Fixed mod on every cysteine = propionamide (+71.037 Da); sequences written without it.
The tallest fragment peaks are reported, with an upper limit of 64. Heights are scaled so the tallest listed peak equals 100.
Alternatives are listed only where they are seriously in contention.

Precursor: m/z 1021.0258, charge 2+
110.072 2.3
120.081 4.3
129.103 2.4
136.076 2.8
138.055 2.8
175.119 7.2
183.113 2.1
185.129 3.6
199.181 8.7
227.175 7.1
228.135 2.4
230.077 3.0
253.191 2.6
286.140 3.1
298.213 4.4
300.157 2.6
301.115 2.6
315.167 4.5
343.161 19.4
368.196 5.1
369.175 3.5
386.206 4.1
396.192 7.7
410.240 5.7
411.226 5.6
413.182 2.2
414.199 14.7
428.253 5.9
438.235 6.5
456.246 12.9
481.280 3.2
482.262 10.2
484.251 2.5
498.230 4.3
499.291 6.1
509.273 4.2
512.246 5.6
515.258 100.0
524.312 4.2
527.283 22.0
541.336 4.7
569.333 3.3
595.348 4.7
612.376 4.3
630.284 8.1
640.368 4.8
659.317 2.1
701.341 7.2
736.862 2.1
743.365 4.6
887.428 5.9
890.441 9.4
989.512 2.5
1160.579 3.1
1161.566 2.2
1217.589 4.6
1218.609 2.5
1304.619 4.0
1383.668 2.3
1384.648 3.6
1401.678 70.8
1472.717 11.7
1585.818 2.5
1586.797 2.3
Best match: ILGGDLAPSGGNVFLDPNER
ID confidence: very strong, 99%
Modified residues: none | Chemical formula: C89H141N25O30 | Calculated mass: 2040.0276 Da | Precursor error: +4.6 ppm | Share of listed intensity explained: 70% | Backbone bonds with an ion: 13 of 19 | Measured neutral mass: 2040.037 Da
Fragment ions: 120.081 -> F immonium | 175.119 -> y1 | 185.129 -> internal LA | 199.181 -> a2 | 227.175 -> b2 | 228.135 -> internal LGG | 230.077 -> internal GGD | 286.140 -> internal GDL | 300.157 -> internal DLA | 343.161 -> internal LGGD | 428.253 -> a5 | 438.235 -> b5-H2O | 456.246 -> b5 | 498.230 -> y4-NH3 | 512.246 -> internal PSGGNV | 515.258 -> y4 | 541.336 -> a6 | 569.333 -> b6 | 612.376 -> a7 | 630.284 -> y5 | 640.368 -> b7 | 701.341 -> y13++ | 736.862 -> y14++ | 743.365 -> y6 | 890.441 -> y7 | 989.512 -> y8 | 1160.579 -> y10 | 1217.589 -> y11 | 1304.619 -> y12 | 1383.668 -> y13-H2O | 1384.648 -> y13-NH3 | 1401.678 -> y13 | 1472.717 -> y14 | 1585.818 -> y15

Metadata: Cleaved with trypsin. Source instrument: Q Exactive.